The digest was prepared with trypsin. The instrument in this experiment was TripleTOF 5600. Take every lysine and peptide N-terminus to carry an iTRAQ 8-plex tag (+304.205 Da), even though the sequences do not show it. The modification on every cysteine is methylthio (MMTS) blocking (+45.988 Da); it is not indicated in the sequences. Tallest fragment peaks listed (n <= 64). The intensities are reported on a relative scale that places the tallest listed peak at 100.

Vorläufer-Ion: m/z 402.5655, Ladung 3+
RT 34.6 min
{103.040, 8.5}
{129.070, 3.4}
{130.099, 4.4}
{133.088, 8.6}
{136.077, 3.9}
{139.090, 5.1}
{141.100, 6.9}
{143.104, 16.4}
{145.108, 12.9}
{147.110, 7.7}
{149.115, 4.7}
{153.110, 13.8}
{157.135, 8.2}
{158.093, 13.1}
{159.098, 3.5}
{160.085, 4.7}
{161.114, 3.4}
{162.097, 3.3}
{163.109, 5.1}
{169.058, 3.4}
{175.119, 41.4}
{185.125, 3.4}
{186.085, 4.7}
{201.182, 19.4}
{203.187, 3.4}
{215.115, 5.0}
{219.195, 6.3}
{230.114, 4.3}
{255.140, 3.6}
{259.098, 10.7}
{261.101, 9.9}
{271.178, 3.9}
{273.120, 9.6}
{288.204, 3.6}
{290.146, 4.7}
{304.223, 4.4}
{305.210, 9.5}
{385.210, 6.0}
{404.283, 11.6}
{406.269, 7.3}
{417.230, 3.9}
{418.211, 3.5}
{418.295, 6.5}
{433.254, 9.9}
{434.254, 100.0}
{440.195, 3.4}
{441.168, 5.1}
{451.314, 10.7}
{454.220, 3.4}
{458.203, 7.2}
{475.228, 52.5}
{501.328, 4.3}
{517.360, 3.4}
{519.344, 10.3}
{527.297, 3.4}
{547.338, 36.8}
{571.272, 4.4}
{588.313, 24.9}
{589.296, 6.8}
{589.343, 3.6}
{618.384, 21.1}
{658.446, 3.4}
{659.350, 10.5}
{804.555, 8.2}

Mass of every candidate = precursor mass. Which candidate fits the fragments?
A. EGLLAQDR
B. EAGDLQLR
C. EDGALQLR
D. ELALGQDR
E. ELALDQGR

D: ELALGQDR. Matched b and y ions per candidate: 4 for A, 3 for B, 3 for C, 9 for D and 7 for E.

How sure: very strong
Peak labels: 434.25 is b1, 475.23 is y4, 175.12 is y1, 547.34 is b2, 588.31 is y5, 618.38 is b3, 158.09 is y1-NH3, 659.35 is y6, 519.34 is a2, 273.12 is y2-NH3, 458.20 is y4-NH3, 290.15 is y2, 571.27 is y5-NH3, 159.10 is y1-NH3+i, 418.21 is y3